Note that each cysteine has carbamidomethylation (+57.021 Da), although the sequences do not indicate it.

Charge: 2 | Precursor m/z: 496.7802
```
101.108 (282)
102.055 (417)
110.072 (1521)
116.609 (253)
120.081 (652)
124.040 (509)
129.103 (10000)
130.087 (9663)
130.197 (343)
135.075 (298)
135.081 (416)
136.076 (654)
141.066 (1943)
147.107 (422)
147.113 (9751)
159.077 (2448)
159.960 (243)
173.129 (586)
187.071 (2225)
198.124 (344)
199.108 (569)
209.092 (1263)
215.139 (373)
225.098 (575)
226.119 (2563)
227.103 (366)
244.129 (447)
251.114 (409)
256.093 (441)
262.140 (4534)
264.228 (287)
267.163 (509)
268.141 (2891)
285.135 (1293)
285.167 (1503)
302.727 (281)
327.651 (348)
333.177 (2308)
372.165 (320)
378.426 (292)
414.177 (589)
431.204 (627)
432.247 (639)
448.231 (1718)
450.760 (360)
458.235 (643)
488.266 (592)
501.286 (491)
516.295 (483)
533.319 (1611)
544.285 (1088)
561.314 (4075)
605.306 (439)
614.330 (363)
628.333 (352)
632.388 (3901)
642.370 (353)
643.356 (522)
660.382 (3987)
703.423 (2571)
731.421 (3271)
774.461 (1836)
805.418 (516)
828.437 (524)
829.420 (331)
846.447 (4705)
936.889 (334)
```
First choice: QRYLVADK
Conf.: confident, 99%
PTMs: none; Monoisotopic mass: 991.5451 Da; Precursor mass error: +0.8 ppm; Backbone bonds with an ion: 6 of 7; Species: Mus musculus; Neutral mass: 991.546 Da; Order not shown by the fragments: Q1-R2
Matched peaks: {"101.108": "immonium K", "129.103": "y1-H2O", "130.087": "y1-NH3", "136.076": "immonium Y", "147.113": "y1", "159.077": "AD-CO internal", "187.071": "AD internal", "244.129": "y2-H2O", "262.140": "y2", "268.141": "b2-NH3", "285.167": "b2", "333.177": "y3", "431.204": "b3-NH3", "432.247": "y4", "448.231": "b3", "488.266": "p-NH3^2+", "533.319": "a4", "544.285": "b4-NH3", "561.314": "b4", "632.388": "a5", "642.370": "b5-H2O", "643.356": "b5-NH3", "660.382": "b5", "703.423": "a6", "731.421": "b6", "828.437": "b7-H2O", "829.420": "b7-NH3", "846.447": "b7"}

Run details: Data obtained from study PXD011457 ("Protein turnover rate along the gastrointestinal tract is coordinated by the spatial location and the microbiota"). Sample source (organism): Mus musculus. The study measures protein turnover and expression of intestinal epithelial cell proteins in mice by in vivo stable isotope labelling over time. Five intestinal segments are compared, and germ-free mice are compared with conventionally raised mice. Recorded for this sample: fraction: SAX fraction pH 11. For digestion, trypsin was used. Precursors were fragmented using HCD.